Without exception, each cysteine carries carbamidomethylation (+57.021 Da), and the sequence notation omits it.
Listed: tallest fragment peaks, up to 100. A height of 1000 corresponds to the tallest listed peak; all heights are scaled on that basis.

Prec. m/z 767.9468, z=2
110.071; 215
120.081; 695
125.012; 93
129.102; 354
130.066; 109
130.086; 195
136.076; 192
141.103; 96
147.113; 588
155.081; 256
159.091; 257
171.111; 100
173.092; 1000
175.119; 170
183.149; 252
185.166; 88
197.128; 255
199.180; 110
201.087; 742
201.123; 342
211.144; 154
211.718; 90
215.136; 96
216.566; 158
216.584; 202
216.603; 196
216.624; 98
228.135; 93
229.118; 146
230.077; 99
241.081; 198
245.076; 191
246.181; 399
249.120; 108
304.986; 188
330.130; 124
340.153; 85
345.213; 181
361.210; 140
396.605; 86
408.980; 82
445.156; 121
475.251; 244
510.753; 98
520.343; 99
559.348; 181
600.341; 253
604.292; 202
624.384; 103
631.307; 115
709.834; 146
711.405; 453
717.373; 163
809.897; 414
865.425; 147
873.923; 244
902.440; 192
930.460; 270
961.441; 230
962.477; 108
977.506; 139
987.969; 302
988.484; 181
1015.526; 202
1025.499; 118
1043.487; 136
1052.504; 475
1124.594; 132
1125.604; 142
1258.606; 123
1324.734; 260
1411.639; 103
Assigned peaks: y1 +K (147.11), y3 +PT (345.21), y6 +GND (631.31), y9 +ASL (902.44), y10 +L (1015.53), y13 +PVI (1324.73), y14++ +P (711.41), b2 +LP (211.14), b5 +PVI (520.34), y1-H2O (129.10), y1-NH3 (130.09), a2 (183.15)
Proposed peptide: LPPVILASLGNDPTK
Estimated confidence: secure, 99%
Modifications: none
Molecular formula: C70H119N17O21
Monoisotopic mass: 1533.8766 Da
Explained intensity: 20%
Bonds covered: 7 of 14
Probable co-eluting peptide: AEEDLQSIRDSVDELENDVK (3+, m/z 768.70): b2 (201.09), y2 (246.18), b3 (330.13), y3 (361.21), b4 (445.16), y4 (475.25), y5 (604.29), y6 (717.37), y8 (961.44)

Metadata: Protein cleavage by trypsin. Peptides were fragmented with HCD and the spectra were recorded on Q Exactive HF-X.